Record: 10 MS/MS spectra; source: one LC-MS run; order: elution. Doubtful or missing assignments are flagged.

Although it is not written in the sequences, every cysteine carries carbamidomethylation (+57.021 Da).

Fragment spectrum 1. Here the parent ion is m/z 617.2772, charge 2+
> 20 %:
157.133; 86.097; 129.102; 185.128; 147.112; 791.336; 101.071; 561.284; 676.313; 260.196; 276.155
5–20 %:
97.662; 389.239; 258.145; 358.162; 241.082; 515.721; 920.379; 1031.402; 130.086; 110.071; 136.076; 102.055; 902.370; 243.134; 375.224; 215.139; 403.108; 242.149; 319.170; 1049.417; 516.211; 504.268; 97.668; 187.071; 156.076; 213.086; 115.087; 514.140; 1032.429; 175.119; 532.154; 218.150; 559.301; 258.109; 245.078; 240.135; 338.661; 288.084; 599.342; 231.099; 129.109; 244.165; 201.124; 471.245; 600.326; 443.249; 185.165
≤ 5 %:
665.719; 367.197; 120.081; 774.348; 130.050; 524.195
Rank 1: ALQ[Deamidated]EN[Deamidated]DGDIEK
P(correct): 0.99
Also possible: none close
Backbone bonds with an ion: 9 of 10 | Neutral mass: 1232.540 Da | Stretches of unproven order: A1-L2
Labelled peaks: [(86.097, "imm(L/I)"), (102.055, "imm(E)"), (129.102, "y1-H2O+"), (130.086, "y1-NH3+"), (147.112, "y1+"), (157.133, "a2+"), (185.128, "b2+"), (215.139, "internal-LQ[Deamidated]-CO"), (243.134, "internal-LQ[Deamidated]"), (258.145, "y2-H2O+"), (276.155, "y2+"), (288.084, "internal-N[Deamidated]DG"), (338.661, "y6++"), (358.162, "internal-DIE"), (389.239, "y3+"), (403.108, "internal-N[Deamidated]DGD"), (504.268, "y4+"), (516.211, "y9-H2O++"), (561.284, "y5+"), (676.313, "y6+"), (791.336, "y7+"), (902.370, "y8-H2O+"), (920.379, "y8+"), (1031.402, "y9-H2O+"), (1049.417, "y9+")]

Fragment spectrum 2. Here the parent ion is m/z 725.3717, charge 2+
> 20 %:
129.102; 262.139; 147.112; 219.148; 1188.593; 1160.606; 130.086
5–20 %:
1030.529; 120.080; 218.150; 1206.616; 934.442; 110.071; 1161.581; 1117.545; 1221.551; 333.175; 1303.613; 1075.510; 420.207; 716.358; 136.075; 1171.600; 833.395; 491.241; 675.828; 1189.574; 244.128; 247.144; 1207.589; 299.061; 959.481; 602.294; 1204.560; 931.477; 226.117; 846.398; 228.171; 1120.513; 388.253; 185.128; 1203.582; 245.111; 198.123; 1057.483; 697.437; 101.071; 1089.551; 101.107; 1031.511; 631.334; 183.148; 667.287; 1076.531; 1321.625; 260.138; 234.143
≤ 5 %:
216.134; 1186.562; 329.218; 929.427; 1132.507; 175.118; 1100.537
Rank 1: VFQGEREIASAN[Deamidated]K
P(correct): 0.99
Also possible: none close
Backbone bonds with an ion: 9 of 12 | Neutral mass: 1448.729 Da | Stretches of unproven order: G4-E7
Labelled peaks: [(101.071, "imm(Q)"), (101.107, "imm(K)"), (120.080, "imm(F)"), (129.102, "y1-H2O+"), (130.086, "y1-NH3+"), (147.112, "y1+"), (185.128, "internal-IA"), (219.148, "a2+"), (244.128, "y2-H2O+"), (245.111, "y2-NH3+"), (247.144, "b2+"), (262.139, "y2+"), (333.175, "y3+"), (420.207, "y4+"), (491.241, "y5+"), (602.294, "y11++"), (675.828, "y12++"), (716.358, "prec-H2O++"), (846.398, "b7+"), (959.481, "b8+"), (1030.529, "b9+"), (1075.510, "y10+"), (1089.551, "a10+"), (1100.537, "b10-NH3+"), (1117.545, "b10+"), (1186.562, "y11-NH3+"), (1188.593, "b11+"), (1203.582, "y11+"), (1303.613, "b12+")]

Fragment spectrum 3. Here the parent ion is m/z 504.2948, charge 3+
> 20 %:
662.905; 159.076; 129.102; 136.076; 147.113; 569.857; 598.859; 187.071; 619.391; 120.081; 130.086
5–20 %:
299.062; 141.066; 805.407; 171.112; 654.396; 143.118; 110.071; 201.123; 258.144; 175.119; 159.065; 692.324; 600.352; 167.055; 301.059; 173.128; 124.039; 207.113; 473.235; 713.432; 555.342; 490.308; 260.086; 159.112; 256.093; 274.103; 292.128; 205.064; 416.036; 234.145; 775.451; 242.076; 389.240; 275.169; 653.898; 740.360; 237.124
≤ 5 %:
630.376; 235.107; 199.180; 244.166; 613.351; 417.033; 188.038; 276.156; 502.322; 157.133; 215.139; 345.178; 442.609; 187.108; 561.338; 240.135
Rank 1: N[Deamidated]ASVGRVLIERPAK
P(correct): 0.90
Also possible: none close
Backbone bonds with an ion: 6 of 13 | Neutral mass: 1509.863 Da | Stretches of unproven order: N1-A2, G5-L8, E10-A13
Labelled peaks: [(129.102, "y1-H2O+"), (130.086, "y1-NH3+"), (147.113, "y1+"), (159.076, "a2+"), (159.112, "internal-SV-CO"), (187.071, "b2+"), (187.108, "internal-SV"), (201.123, "y2-NH3+"), (240.135, "internal-ASV-H2O"), (256.093, "b3-H2O+"), (258.144, "internal-ASV"), (274.103, "b3+"), (561.338, "y10-NH3++"), (569.857, "y10++"), (600.352, "y5+"), (619.391, "y11++"), (653.898, "y12-H2O++"), (654.396, "y12-NH3++"), (662.905, "y12++"), (713.432, "y6+")]

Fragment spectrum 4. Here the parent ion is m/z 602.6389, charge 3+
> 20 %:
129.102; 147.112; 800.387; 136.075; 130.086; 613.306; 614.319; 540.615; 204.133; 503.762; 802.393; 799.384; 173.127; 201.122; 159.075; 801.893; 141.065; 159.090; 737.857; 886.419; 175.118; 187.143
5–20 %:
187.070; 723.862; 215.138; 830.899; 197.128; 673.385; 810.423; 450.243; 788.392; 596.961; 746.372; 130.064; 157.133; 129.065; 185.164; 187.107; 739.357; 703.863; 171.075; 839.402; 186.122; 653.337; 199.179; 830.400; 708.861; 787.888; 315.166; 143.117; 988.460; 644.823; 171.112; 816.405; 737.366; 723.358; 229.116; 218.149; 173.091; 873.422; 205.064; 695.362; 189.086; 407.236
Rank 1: ADTGRLAN[Deamidated]ANRFWQGK
P(correct): 0.98
Also possible: none close
Backbone bonds with an ion: 8 of 15 | Neutral mass: 1804.895 Da | Stretches of unproven order: A1-D2, T3-R5, A7-N8, A9-F12
Labelled peaks: [(129.102, "y1-H2O+"), (130.086, "y1-NH3+"), (147.112, "y1+"), (159.075, "a2+"), (159.090, "imm(W)"), (186.122, "y2-H2O+"), (187.070, "b2+"), (187.107, "y2-NH3+"), (204.133, "y2+"), (315.166, "y3-NH3+"), (503.762, "y8++"), (540.615, "y14+++"), (596.961, "prec-NH3+++"), (614.319, "b6+"), (644.823, "b12++"), (653.337, "y11++"), (737.857, "b13++"), (800.387, "b8+"), (801.893, "b14++"), (802.393, "b14++ isotope"), (810.423, "y14++"), (830.400, "b15++"), (830.899, "b15++ isotope")]

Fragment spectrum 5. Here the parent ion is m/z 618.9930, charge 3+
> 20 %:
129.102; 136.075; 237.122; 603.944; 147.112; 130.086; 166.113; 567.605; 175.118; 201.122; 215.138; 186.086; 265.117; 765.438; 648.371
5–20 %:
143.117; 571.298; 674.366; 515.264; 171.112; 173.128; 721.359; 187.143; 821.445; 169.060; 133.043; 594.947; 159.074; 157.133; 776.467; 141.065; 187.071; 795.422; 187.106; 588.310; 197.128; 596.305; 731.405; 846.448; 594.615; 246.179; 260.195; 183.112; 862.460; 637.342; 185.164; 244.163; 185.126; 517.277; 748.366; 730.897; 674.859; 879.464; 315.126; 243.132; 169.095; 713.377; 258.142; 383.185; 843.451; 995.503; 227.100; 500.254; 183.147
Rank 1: TYELGENGTIKPYGALK at M+1
P(correct): 0.50
Also possible: TYELGENSAIKPYGALK at M+1 (prob. 0.40)
Neutral mass: 1853.957 Da (M+1 peak)
Labelled peaks (first sequence): [(129.102, "y1-H2O+"), (130.086, "y1-NH3+"), (136.075, "imm(Y)"), (147.112, "y1+"), (237.122, "a2+"), (260.195, "y2+"), (265.117, "b2+"), (637.342, "y12-NH3++"), (648.371, "y6+"), (674.366, "y13++"), (730.897, "y14++"), (731.405, "y14++ isotope"), (776.467, "y7+"), (795.422, "y15++")]

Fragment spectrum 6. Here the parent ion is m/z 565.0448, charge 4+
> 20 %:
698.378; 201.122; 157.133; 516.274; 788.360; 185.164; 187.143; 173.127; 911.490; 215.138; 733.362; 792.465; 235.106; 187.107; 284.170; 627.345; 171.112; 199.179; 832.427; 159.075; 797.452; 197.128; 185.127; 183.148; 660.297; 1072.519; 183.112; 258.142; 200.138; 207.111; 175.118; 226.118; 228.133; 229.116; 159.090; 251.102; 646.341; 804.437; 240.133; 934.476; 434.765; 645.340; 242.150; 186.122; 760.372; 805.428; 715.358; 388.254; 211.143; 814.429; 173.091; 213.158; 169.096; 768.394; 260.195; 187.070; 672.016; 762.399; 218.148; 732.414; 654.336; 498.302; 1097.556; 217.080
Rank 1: AGVDGRLFGSVTN[Deamidated]ANVAETLHK
P(correct): 0.80
Also possible: AGVDGRLFGSVTNAN[Deamidated]VAETLHK (prob. 0.10)
Neutral mass: 2256.150 Da
Labelled peaks (first sequence): [(200.138, "a3+"), (228.133, "b3+"), (284.170, "y2+"), (498.302, "y4+"), (627.345, "y5+"), (698.378, "y6+"), (797.452, "y7+"), (911.490, "y8+"), (1097.556, "y10+")]

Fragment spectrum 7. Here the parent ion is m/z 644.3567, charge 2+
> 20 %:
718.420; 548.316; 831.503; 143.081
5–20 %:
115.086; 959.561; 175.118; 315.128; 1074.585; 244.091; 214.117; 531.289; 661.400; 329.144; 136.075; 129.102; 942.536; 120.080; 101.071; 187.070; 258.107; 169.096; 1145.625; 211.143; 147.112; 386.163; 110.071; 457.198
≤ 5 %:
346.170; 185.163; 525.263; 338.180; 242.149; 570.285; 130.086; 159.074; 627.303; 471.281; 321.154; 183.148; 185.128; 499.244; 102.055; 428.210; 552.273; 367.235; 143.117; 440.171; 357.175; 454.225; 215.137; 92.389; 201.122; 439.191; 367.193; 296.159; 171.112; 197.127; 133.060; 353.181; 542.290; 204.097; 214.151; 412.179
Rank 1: AAAN[Deamidated]QLGIPLYR
P(correct): 0.99
Also possible: none close
Backbone bonds with an ion: 9 of 11 | Neutral mass: 1286.699 Da | Stretches of unproven order: P9-L10
Labelled peaks: [(101.071, "imm(Q)"), (115.086, "a2+"), (136.075, "imm(Y)"), (143.081, "b2+"), (143.117, "internal-LG-CO"), (159.074, "internal-AN[Deamidated]-CO"), (171.112, "internal-LG"), (175.118, "y1+"), (183.148, "internal-IP-CO"), (187.070, "internal-AN[Deamidated]"), (211.143, "internal-IP"), (214.117, "b3+"), (242.149, "internal-QL"), (244.091, "internal-N[Deamidated]Q"), (258.107, "internal-AAN[Deamidated]"), (315.128, "internal-AN[Deamidated]Q"), (321.154, "y2-NH3+"), (329.144, "b4+"), (338.180, "y2+"), (357.175, "internal-N[Deamidated]QL"), (386.163, "internal-AAN[Deamidated]Q"), (428.210, "internal-AN[Deamidated]QL"), (439.191, "b5-H2O+"), (440.171, "b5-NH3+"), (457.198, "b5+"), (531.289, "y4-NH3+"), (542.290, "a6+"), (548.316, "y4+"), (552.273, "b6-H2O+"), (570.285, "b6+"), (627.303, "b7+"), (661.400, "y5+"), (718.420, "y6+"), (831.503, "y7+"), (942.536, "y8-NH3+"), (959.561, "y8+"), (1074.585, "y9+"), (1145.625, "y10+")]

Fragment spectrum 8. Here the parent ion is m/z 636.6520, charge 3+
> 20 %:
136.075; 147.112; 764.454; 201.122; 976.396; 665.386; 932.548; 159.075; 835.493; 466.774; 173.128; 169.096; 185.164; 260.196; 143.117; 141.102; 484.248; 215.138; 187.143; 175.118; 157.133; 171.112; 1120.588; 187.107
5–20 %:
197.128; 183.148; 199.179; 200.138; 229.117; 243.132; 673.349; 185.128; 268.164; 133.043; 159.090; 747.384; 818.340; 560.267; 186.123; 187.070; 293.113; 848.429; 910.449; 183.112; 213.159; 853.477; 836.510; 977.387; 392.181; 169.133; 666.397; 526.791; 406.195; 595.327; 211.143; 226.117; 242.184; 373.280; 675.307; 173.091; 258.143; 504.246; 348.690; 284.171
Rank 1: SACDKLN[Deamidated]ADPAVYEILK
P(correct): 0.95
Also possible: none close
Backbone bonds with an ion: 9 of 16 | Neutral mass: 1906.934 Da | Stretches of unproven order: S1-A2, C3-L6, N7-D9, Y13-E14
Labelled peaks: [(133.043, "imm(C(cam))"), (136.075, "imm(Y)"), (147.112, "y1+"), (159.075, "b2+"), (187.143, "y3++"), (242.184, "y2-H2O+"), (260.196, "y2+"), (268.164, "internal-PAV"), (373.280, "y3+"), (392.181, "internal-VYE"), (406.195, "internal-YEI"), (466.774, "y8++"), (560.267, "internal-PAVYE"), (665.386, "y5+"), (673.349, "internal-PAVYEI"), (675.307, "b6+"), (764.454, "y6+"), (835.493, "y7+"), (932.548, "y8+"), (976.396, "b9+")]

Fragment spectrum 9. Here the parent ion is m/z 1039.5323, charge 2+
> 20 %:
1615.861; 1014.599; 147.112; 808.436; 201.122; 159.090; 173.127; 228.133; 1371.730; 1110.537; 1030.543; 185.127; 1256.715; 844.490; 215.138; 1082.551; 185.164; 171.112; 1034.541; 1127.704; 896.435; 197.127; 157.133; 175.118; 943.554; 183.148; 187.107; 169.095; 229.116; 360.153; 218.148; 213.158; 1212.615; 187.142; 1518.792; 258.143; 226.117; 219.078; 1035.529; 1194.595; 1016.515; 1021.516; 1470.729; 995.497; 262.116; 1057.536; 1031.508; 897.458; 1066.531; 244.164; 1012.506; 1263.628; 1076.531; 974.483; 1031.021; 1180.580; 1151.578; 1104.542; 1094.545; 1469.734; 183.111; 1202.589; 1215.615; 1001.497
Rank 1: M[Oxidation]SINPFDEIAVEEAVRLK at M+1
P(correct): 0.70
Also possible: M[Oxidation]SIN[Deamidated]PFDEIAVEEAVRLK (prob. 0.15)
Neutral mass: 2077.050 Da (M+1 peak)
Labelled peaks (first sequence): [(147.112, "y1+"), (360.153, "internal-PFD"), (808.436, "y14++"), (844.490, "y7+"), (943.554, "y8+"), (1014.599, "y9+"), (1256.715, "y11+"), (1371.730, "y12+"), (1518.792, "y13+"), (1615.861, "y14+")]

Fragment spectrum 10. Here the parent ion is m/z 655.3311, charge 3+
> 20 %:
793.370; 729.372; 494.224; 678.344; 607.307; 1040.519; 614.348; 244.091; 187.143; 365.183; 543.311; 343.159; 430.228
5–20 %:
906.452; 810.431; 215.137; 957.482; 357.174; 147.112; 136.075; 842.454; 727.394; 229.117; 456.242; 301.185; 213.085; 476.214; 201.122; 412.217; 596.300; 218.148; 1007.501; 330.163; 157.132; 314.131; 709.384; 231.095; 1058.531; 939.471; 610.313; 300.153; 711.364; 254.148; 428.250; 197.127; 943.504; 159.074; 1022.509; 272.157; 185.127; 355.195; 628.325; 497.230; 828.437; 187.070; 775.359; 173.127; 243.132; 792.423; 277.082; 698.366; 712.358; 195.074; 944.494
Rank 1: VN[Deamidated]QIGTLTETLDAIEM[Oxidation]AK
P(correct): 0.80
Also possible: VNQ[Deamidated]IGTLTETLDAIEM[Oxidation]AK (prob. 0.20)
Neutral mass: 1962.971 Da
Labelled peaks (first sequence): [(147.112, "y1+"), (157.132, "internal-AI-CO"), (159.074, "internal-GT"), (185.127, "internal-AI"), (187.070, "internal-DA"), (187.143, "internal-TL-CO"), (197.127, "internal-TL-H2O"), (201.122, "y2-NH3+"), (213.085, "internal-TE-H2O"), (215.137, "internal-TL"), (218.148, "y2+"), (229.117, "internal-LD"), (231.095, "internal-TE"), (243.132, "internal-IE"), (244.091, "internal-N[Deamidated]Q"), (254.148, "internal-IGT-H2O"), (272.157, "internal-IGT"), (277.082, "internal-EM[Oxidation]"), (300.153, "internal-LDA"), (301.185, "y3-CH4SO+"), (330.163, "internal-TLD"), (343.159, "b3+"), (357.174, "internal-N[Deamidated]QI"), (365.183, "y3+"), (428.250, "a4+"), (430.228, "y4-CH4SO+"), (456.242, "b4+"), (476.214, "y4-H2O+"), (494.224, "y4+"), (543.311, "y5-CH4SO+"), (596.300, "b6-H2O+"), (607.307, "y5+"), (614.348, "y6-CH4SO+"), (678.344, "y6+"), (709.384, "b7-H2O+"), (727.394, "b7+"), (729.372, "y7-CH4SO+"), (775.359, "y7-H2O+"), (793.370, "y7+"), (810.431, "b8-H2O+"), (828.437, "b8+"), (842.454, "y8-CH4SO+"), (906.452, "y8+"), (939.471, "b9-H2O+"), (943.504, "y9-CH4SO+"), (957.482, "b9+"), (1007.501, "y9+"), (1040.519, "b10-H2O+"), (1058.531, "b10+")]

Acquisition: The digest was prepared with trypsin. The spectra come from Q Exactive Plus, and fragmentation was by HCD.